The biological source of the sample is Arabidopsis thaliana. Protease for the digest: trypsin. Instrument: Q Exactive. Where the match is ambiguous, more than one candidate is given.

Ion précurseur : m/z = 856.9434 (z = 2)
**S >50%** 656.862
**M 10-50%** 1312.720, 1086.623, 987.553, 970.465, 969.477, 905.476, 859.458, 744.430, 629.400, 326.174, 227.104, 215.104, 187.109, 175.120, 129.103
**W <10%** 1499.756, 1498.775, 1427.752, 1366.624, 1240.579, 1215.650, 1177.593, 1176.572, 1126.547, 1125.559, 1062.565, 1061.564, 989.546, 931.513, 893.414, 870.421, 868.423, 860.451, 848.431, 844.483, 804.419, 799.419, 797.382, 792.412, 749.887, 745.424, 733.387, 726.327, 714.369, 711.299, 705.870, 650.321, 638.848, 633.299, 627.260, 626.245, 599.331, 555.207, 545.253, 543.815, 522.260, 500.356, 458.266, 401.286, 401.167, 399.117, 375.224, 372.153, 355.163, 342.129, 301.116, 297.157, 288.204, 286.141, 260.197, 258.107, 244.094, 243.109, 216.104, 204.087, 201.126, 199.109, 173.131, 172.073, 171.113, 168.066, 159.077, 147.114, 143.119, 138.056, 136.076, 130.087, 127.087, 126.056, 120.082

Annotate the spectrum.
* 143.119 = internal-VA-28
* 171.113 = internal-VA
* 175.120 = y1
* 187.109 = a2
* 199.109 = internal-PE-28
* 215.104 = b2
* 227.104 = internal-PE
* 286.141 = b3
* 288.204 = y2
* 326.174 = internal-PEV
* 342.129 = internal-DPE
* 401.167 = b4
* 401.286 = y3
* 500.356 = y4
* 543.815 = y9^2+
* 599.331 = y10-18^2+
* 627.260 = b6
* 629.400 = y5
* 656.862 = y11^2+
* 705.870 = y12-17^2+
* 714.369 = y12^2+
* 726.327 = b7
* 744.430 = y6
* 749.887 = y13^2+
* 799.419 = y14^2+
* 848.431 = precursor-17^2+
* 859.458 = y7
* 987.553 = y8
* 1086.623 = y9
* 1215.650 = y10
* 1312.720 = y11
* 1427.752 = y12
* 1498.775 = y13

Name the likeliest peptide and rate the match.
DVADPEVKDDEVLIR - firm

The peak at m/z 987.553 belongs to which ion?
Assignment for m/z 987.553: y8, i.e. the last 8 residues (KDDEVLIR), charge 1+.

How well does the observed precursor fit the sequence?
By calculation the m/z is 856.9387, which means an error of +5.5 ppm.

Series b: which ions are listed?
b2, b3, b4, b6 and b7.

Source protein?
Enoyl reductase (ER) domain-containing protein (At4g21580, A0A178V300), residues 19 to 33 (other genes whose proteins hold it: 1).